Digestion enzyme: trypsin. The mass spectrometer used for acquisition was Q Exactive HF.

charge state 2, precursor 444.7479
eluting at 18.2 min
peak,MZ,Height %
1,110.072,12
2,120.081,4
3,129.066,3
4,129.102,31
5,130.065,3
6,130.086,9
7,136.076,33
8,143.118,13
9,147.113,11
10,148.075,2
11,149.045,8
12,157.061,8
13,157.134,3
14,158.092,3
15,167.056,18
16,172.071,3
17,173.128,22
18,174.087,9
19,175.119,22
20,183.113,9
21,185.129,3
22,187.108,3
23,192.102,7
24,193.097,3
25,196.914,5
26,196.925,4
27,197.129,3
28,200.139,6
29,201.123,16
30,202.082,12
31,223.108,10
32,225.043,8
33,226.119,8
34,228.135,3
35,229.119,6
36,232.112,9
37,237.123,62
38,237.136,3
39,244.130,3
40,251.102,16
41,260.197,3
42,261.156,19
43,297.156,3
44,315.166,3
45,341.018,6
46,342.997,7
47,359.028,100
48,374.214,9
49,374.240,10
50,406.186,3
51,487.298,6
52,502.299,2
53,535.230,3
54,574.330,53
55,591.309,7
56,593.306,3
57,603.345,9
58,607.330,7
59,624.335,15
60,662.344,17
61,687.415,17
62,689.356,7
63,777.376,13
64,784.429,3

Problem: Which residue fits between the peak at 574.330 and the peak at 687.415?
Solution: Gap: 113.085 | Match: leucine or isoleucine (L/I) | Residue mass: 113.084

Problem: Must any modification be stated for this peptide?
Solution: No modification to report.

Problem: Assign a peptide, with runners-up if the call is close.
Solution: NSLSLAQR
Match probability: 98%
Competing matches: n/a

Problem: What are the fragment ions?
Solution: {"574.33": "y5", "175.12": "y1", "687.42": "y6", "202.08": "b2", "374.21": "y3", "174.09": "a2", "487.30": "y4", "297.16": "b3-18", "315.17": "b3", "158.09": "y1-17"}

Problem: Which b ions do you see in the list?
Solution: b2 and b3.

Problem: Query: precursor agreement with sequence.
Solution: The computed m/z is 444.7485; the error is therefore -1.4 ppm.